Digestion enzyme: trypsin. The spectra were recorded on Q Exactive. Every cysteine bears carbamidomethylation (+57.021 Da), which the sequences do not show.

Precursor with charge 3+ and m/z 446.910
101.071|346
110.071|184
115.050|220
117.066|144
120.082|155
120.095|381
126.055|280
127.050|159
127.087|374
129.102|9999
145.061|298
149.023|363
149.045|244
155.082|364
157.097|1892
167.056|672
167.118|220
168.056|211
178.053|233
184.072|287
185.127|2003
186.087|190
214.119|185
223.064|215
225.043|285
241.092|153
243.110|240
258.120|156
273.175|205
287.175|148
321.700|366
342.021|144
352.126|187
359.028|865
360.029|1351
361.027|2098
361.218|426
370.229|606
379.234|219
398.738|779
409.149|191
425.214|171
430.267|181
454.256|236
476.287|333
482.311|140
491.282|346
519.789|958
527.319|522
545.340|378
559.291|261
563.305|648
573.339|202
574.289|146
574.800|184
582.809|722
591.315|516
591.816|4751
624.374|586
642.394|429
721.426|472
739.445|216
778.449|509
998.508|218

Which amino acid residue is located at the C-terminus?
Arginine (R)

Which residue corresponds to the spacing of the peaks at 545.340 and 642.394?
The distance between the peaks is 97.054, which fits the residue mass of proline (P), 97.053.

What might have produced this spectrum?
GVGSGGQGPPPPR(+10.01)R(+10.01), 0.99

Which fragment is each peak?
101.071: Q immonium, 115.050: int. GG, 117.066: int. GS-CO, 127.050: int. GS-H2O, 127.087: int. GP-CO, 129.102: a2, 145.061: int. GS, 155.082: int. GP, 157.097: b2, 167.118: y1-H2O, 185.127: y1, 186.087: int. GQ, 214.119: b3, 243.110: int. GGQ, 273.175: y4 2+, 321.700: y5 2+, 370.229: y6 2+, 398.738: y7 2+, 454.256: y8-NH3 2+, 491.282: y9 2+, 519.789: y10 2+, 545.340: y4, 563.305: y11 2+, 582.809: y12-H2O 2+, 591.816: y12 2+, 642.394: y5, 739.445: y6

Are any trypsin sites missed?
No missed sites.

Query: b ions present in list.
b2 and b3.

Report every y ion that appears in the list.
y1, y4, y5, y6, y7, y9, y10, y11 and y12.